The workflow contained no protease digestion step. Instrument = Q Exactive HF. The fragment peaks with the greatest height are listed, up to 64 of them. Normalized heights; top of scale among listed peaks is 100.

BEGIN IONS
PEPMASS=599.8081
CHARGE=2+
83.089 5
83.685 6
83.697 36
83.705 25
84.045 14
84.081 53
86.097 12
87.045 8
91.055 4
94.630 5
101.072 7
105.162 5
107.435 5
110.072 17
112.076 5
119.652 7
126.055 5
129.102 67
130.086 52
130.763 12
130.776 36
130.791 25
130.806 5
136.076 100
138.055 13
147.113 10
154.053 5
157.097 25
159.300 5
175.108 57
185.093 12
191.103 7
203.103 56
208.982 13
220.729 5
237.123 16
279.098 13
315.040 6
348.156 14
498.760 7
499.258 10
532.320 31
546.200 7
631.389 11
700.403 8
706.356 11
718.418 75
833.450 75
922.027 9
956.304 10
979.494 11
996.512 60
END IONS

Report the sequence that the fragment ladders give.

Precursor: m/z 599.8081; charge: 2+; neutral mass: 1197.602 Da.

y series from the C-terminal end, starting value H2O + H+ (19.018):
y1 147.113: +128.095 = K
y(n) 532.320: +385.207 = a gap, not read here
y(n) 631.389: +99.069 = V
y(n) 718.418: +87.029 = S
y(n) 833.450: +115.032 = D
y(n) 996.512: +163.062 = Y
Remaining mass between the last y ion and MH+: 202.10 = a gap, perhaps A + M, or C + V, or T + T

Sequence with mass gaps: <202.10>YDSV<385.207>K.

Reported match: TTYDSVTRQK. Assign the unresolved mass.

- TT: calculated 202.095, observed 202.10
- TRQ: calculated 385.207, observed 385.207
Peptide mass: 1197.599 Da (calculated).

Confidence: 99%
Assigned peaks:
  147.11 y1
  532.32 y4
  631.39 y5
  718.42 y6
  833.45 y7
  996.51 y8
  498.76 y8++
  203.10 b2
  129.10 y1-H2O
  130.09 y1-NH3
  979.49 y8-NH3
  185.09 b2-H2O
  348.16 b3-H2O
  175.11 a2
  279.10 internal YD
  84.05 immonium Q-NH3
  84.08 immonium K-NH3
  101.07 immonium Q
  136.08 immonium Y